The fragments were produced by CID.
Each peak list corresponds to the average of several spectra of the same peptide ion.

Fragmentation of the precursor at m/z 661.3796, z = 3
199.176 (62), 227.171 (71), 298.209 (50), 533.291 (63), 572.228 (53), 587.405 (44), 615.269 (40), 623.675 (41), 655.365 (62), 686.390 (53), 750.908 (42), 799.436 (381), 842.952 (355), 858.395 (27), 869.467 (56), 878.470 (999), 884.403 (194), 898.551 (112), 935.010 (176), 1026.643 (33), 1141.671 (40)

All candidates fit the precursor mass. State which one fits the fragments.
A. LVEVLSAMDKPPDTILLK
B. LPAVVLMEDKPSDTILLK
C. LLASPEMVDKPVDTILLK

Answer: C, LLASPEMVDKPVDTILLK. Number of matched b and y ions: 2 for A, 2 for B and 12 for C.

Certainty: firm
Peak labels: 199.176 = a2, 227.171 = b2, 298.209 = b3, 572.228 = internal-PEMVD, 587.405 = y5, 623.675 = y17³⁺, 655.365 = prec-H2O³⁺, 686.390 = y12²⁺, 750.908 = y13²⁺, 799.436 = y14²⁺, 842.952 = y15²⁺, 869.467 = y16-H2O²⁺, 878.470 = y16²⁺, 898.551 = y8, 935.010 = y17²⁺, 1026.643 = y9, 1141.671 = y10